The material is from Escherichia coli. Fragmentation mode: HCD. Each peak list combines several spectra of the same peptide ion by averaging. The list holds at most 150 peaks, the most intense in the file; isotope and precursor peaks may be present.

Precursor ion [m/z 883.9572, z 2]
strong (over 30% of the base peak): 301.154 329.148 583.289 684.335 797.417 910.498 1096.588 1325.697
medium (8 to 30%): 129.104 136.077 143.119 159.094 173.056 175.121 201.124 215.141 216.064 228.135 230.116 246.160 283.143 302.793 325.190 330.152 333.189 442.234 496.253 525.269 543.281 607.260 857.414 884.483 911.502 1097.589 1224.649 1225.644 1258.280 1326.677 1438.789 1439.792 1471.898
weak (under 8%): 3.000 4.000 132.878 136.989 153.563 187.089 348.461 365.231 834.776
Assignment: (+43.01)-DGILTQWLLTSYSAR
Certainty: near certain, 99%
Calculated mass: 1765.8999 Da
Intensity explained: 77%
Cleavages seen: 13 of 14
Peaks accounted for:
175.121  y1
246.160  y2
333.189  y3
496.253  y4
583.289  y5
684.335  y6
797.417  y7
910.498  y8
1096.588  y9
1224.649  y10
1325.697  y11
1438.789  y12
216.064  b2
329.148  b3
442.234  b4
543.281  b5
857.414  b7
525.269  b5-H2O
301.154  a3
215.141  internal LT
230.116  internal TQ
136.077  Y immonium
159.094  W immonium
330.152  b3 iso1
911.502  y8 iso1
1097.589  y9 iso1
1225.644  y10 iso1
1439.792  y12 iso1